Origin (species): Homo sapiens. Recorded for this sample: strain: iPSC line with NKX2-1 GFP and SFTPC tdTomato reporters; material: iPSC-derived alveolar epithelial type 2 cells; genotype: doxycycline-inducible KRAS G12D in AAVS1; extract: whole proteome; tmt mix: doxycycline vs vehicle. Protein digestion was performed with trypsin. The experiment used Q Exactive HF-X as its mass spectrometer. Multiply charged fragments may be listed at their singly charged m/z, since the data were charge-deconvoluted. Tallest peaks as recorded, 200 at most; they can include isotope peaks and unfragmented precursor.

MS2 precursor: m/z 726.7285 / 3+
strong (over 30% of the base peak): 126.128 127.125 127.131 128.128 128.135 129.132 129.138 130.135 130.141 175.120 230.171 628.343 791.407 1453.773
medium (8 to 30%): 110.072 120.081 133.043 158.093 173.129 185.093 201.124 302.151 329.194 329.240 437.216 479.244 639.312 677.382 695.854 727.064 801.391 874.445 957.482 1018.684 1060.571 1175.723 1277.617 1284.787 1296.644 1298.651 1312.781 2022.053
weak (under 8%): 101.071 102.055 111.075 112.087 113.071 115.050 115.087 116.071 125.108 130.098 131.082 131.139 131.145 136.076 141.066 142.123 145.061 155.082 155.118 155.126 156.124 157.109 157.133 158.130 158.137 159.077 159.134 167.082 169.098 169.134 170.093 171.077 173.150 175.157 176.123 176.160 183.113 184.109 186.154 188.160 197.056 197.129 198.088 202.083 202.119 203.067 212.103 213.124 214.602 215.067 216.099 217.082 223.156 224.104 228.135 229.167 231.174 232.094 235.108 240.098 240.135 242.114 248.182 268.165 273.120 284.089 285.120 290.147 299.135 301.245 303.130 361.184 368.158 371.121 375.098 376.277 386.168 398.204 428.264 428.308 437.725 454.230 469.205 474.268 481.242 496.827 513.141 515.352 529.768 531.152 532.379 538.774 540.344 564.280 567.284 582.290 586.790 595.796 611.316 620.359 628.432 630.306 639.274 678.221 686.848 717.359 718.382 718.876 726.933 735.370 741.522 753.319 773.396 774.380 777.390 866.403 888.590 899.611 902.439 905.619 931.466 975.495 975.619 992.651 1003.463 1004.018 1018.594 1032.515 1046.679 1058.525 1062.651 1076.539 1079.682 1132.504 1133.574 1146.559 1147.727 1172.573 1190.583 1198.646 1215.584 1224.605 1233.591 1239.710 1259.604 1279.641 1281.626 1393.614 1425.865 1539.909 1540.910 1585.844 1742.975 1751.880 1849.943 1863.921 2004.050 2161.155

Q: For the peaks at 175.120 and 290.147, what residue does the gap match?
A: The spacing comes out at 115.027. That corresponds to aspartate (D), residue mass 115.027.

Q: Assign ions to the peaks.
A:
175.12,y1
290.15,y2
437.22,y3
639.27,y5
753.32,y6
866.40,y7
1003.46,y8
1132.50,y9
1393.61,y11
1849.94,y13
329.24,b1
428.31,b2
899.61,b4
1046.68,b5
1175.72,b6
1312.78,b7
1425.87,b8
1539.91,b9
2004.05,b13
157.11,y1-18
158.09,y1-17
273.12,y2-17
368.16,y6-18^2+
301.25,a1
1018.68,a5
1147.73,a6
1284.79,a7
102.06,immonium E
110.07,immonium H
112.09,immonium R-17
120.08,immonium F
230.17,whole tag
126.13,tag reporter
127.13,tag reporter
127.13,tag reporter
128.13,tag reporter
128.14,tag reporter
129.13,tag reporter
129.14,tag reporter
130.14,tag reporter
130.14,tag reporter
131.14,tag reporter
131.15,tag reporter
111.08,immonium H isotope
176.12,y1 isotope
231.17,whole tag isotope
1540.91,b9 isotope

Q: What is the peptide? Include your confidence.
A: [TMT6plex]-VVK[TMT6plex]NFEHLNSDFDR (confidence 99%)

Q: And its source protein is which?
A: NADP-dependent malic enzyme (ME1, P48163), residues 58 to 71.

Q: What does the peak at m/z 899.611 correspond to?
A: m/z 899.611 is b4: the first 4 residues (VVKN), charge 1+.

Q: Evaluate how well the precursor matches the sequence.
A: Calc. m/z 726.7284, error +0.1 ppm.